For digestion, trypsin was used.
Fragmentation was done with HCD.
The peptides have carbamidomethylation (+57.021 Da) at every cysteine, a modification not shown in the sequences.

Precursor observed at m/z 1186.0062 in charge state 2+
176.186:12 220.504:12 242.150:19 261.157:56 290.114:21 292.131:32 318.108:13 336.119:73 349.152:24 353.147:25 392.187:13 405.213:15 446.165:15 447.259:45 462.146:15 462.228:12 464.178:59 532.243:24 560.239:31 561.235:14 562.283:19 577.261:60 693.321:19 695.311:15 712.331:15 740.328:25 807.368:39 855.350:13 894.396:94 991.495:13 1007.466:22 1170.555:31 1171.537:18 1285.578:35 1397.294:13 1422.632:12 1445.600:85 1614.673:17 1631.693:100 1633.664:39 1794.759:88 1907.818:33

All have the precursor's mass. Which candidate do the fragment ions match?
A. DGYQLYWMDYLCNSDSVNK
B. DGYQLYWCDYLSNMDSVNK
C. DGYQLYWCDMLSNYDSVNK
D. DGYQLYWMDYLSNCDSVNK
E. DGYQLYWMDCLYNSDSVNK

B.

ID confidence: 0.99
Fragment annotation: y2 261.157, y4 447.259, y5 562.283, y6 693.321, y7 807.368, y8 894.396, y9 1007.466, y10 1170.555, y11 1285.578, y12 1445.600, y13 1631.693, y14 1794.759, y15 1907.818, b3 336.119, b4 464.178, b5 577.261, b6 740.328, y13-17 1614.673, b3-18 318.108, b4-18 446.165, b5-17 560.239, a6 712.331, internal-QL 242.150, internal-YQ 292.131, internal-GYQ 349.152, internal-YQL 405.213, internal-WCD 462.146